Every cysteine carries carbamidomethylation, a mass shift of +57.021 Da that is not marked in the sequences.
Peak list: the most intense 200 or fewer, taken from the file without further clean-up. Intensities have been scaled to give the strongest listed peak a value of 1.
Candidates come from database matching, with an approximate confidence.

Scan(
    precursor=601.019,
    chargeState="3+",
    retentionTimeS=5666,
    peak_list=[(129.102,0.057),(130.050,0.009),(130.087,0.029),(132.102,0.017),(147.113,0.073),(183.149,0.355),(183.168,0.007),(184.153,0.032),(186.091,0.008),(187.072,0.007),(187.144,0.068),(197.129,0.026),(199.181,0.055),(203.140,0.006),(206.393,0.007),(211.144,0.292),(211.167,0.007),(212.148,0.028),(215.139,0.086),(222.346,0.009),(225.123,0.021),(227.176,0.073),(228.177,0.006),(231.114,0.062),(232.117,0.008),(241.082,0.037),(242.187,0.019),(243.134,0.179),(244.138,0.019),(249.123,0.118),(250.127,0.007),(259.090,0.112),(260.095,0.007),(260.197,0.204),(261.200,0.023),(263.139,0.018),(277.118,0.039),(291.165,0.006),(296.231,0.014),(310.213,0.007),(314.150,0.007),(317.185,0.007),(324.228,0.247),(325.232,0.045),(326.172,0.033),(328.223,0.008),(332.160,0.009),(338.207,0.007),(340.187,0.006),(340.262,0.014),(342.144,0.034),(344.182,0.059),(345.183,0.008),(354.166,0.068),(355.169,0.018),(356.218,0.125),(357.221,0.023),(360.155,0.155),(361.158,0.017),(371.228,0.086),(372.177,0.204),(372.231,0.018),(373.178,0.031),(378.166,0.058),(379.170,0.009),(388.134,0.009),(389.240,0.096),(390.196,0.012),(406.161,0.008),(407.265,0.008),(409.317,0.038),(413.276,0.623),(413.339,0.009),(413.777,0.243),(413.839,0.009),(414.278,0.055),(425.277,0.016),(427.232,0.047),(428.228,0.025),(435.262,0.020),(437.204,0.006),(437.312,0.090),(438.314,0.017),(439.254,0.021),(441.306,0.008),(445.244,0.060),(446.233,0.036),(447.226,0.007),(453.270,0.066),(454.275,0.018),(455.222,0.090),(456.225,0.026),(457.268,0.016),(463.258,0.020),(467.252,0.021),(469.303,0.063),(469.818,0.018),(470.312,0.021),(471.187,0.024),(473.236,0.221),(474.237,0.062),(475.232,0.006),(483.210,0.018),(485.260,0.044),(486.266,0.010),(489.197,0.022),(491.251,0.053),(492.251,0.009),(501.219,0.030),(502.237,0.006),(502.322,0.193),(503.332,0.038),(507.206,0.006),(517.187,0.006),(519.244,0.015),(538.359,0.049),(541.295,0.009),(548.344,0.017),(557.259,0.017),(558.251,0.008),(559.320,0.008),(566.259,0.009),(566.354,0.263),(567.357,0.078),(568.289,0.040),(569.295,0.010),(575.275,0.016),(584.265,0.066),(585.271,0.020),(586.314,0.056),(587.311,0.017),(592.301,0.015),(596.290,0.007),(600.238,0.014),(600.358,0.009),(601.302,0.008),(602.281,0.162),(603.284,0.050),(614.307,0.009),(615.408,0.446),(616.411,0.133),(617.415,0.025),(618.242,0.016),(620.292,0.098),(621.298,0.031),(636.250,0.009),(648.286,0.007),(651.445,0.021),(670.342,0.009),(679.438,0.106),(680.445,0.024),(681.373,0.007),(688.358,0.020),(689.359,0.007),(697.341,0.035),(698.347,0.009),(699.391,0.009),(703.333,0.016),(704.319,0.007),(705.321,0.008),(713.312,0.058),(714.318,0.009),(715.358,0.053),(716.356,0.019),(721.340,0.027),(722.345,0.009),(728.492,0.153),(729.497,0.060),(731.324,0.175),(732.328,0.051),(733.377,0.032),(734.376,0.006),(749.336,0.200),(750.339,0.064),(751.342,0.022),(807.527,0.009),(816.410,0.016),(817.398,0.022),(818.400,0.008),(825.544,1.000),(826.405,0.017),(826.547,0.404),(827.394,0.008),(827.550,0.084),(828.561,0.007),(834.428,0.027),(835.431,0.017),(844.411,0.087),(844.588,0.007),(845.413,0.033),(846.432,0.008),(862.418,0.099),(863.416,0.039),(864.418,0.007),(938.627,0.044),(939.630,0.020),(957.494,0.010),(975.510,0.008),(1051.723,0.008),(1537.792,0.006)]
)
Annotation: y2 = 260.197, b3 = 372.177, y4 = 502.322, b2 = 259.090, y3 = 389.240, y3-H2O = 371.228, y1 = 147.113, b3-H2O = 354.166, a3 = 344.182, y1-H2O = 129.102, b10++ = 586.314, b4 = 485.260, b2-H2O = 241.082, b3 M+1 = 373.178, y1-NH3 = 130.087, y2 M+1 = 261.200, b4-H2O = 467.252, y2-H2O = 242.187, b3-H2O M+1 = 355.169, y3-H2O M+1 = 372.231, a4 = 457.268, b4 M+1 = 486.266, a3 M+1 = 345.183, b2 M+1 = 260.095
Match: EQ[Deamidated]IIIKTENTKIEIK - 90%
Modified residues: deamidation on Q2 | Formula: C80H141N19O27 | Monoisotopic mass: 1800.0244 Da | Matched intensity: 14% | Backbone bonds with an ion: 8 of 14 | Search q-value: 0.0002 | From protein: NudC domain-containing protein 1 (PSYICH_LOCUS15504, A0A9P0DEJ3) | Residues: 291-305 | Organism: Psylliodes chrysocephalus | Observed mass: 1800.035 Da | Order not shown by the fragments: E1-Q2, I5-T10

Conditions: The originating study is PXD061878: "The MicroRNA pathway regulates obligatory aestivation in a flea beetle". The sample under study is from Psylliodes chrysocephalus. Conditions of this sample: material: whole body, adult females (pool of 4). Digestion enzyme: trypsin. The spectra come from Q Exactive, and fragmentation was by HCD.